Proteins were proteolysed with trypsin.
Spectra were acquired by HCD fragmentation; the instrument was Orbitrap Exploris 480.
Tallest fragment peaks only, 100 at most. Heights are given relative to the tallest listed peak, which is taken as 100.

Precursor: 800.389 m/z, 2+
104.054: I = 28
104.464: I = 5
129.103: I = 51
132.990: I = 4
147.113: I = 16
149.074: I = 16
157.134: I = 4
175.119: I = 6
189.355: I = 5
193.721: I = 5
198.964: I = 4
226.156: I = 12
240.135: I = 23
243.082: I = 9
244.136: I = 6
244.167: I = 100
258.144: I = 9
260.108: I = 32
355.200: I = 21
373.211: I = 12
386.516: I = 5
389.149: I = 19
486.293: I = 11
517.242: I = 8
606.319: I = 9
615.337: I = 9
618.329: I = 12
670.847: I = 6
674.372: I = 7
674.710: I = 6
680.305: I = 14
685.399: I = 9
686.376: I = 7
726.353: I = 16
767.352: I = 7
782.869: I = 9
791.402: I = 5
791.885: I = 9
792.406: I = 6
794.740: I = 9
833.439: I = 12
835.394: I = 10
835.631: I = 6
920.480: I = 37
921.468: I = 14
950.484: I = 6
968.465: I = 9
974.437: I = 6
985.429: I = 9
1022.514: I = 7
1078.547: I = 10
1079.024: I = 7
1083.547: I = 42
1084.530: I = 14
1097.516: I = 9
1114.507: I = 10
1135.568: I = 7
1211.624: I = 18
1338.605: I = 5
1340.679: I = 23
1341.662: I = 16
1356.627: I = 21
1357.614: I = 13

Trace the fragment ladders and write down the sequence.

A precursor at m/z 800.389 with charge 2+ means a neutral mass of 1598.763 Da.

Series: y; read from: C-terminus; start: water plus a proton (19.018):
y1 147.113: +128.095 = K
y2 244.167: +97.054 = P
y3 373.211: +129.044 = E
y4 486.293: +113.082 = L/I
y5 615.337: +129.044 = E
y6 686.376: +71.039 = A
y7 833.439: +147.063 = F
y8 920.480: +87.041 = S
y9 1083.547: +163.067 = Y
y10 1211.624: +128.077 = K
y11 1340.679: +129.055 = E
The whole peptide (MH+) lies 259.09 above the last y ion, matching tentatively C + R, or M + Q, order unknown

b ions, from the N-terminus, starting at a proton (1.007):
b2 260.108: +259.101 = tentatively C + R, or M + Q, order unknown
b3 389.149: +129.041 = E
b4 517.242: +128.093 = K
b5 680.305: +163.063 = Y
b6 767.352: +87.047 = S
b 1114.507: +347.155 = residues not identified by this step
b 1356.627: +242.120 = tentatively E + L/I, or K + N, or N + Q, order unknown
Between the last b ion and the whole peptide (MH+ - H2O): 225.13 = tentatively K + P, order unknown

These steps get as far as [gap 259.101]EKYSFAELEPK, leaving the gaps open. L = Leu or Ile.

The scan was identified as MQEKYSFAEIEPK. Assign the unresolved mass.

MQ weighs 259.099, for the gap of 259.101.
The peptide's calculated mass is 1598.765 Da.

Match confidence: fairly confident
Peak identities: y1 (147.113), y2 (244.167), y3 (373.211), y4 (486.293), y5 (615.337), y6 (686.376), y7 (833.439), y8 (920.480), y9 (1083.547), y10 (1211.624), y10(2+) (606.319), y11 (1340.679), y11(2+) (670.847), b2 (260.108), b3 (389.149), b4 (517.242), b5 (680.305), b6 (767.352), b8 (985.429), b9 (1114.507), b11 (1356.627), y1-H2O (129.103), y2-H2O (226.156), y3-H2O (355.200), y12-NH3(2+) (726.353), b2-NH3 (243.082), b11-H2O (1338.605), p-NH3(2+) (791.885), int. EK-H2O (240.135), int. EK (258.144), M immonium (104.054)